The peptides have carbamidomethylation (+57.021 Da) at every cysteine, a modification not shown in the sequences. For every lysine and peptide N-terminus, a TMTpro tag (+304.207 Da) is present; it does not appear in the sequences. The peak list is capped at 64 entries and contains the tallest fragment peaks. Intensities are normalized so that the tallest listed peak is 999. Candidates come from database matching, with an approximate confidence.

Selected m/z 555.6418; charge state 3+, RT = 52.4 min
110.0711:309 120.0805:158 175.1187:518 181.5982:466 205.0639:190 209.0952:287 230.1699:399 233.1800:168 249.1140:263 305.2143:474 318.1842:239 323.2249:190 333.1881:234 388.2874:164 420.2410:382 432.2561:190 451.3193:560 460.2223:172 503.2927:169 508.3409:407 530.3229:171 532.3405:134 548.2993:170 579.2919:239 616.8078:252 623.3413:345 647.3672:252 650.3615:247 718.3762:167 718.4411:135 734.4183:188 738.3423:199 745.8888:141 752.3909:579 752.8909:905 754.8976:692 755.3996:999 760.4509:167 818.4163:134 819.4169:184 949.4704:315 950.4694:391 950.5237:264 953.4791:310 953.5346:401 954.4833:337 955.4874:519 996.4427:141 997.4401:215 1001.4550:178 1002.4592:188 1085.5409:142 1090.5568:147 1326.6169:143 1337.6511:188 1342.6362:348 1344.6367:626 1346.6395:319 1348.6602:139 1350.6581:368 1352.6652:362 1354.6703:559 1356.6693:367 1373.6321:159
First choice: DQVIYPDGK with a sodium ion in place of a proton (+21.982 Da) (unlocalised)
Probability correct: 0.40
Lower-ranked matches: n/a
Neutral mass: 1663.904 Da
Peak assignments: y1 (451.32) | cleaved tag (305.21) | y2 (508.34) | b1 (420.24) | y8++ (623.34) | b3 (647.37) | b2 (548.30) | b4 (760.45)

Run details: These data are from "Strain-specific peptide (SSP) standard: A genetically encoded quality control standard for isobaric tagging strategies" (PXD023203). The biological source of the sample is Mus musculus. Sample details: material: liver; mixed channels: liver from 8 mouse strains (129S1/SvImJ, A/J, C57BL/6J, CAST/EiJ, NOD/ShiLtJ, NZO/HlLtJ, PWK/PhJ, WSB/EiJ). Digestion enzyme: trypsin. How were the spectra acquired? On Orbitrap Eclipse, using HCD.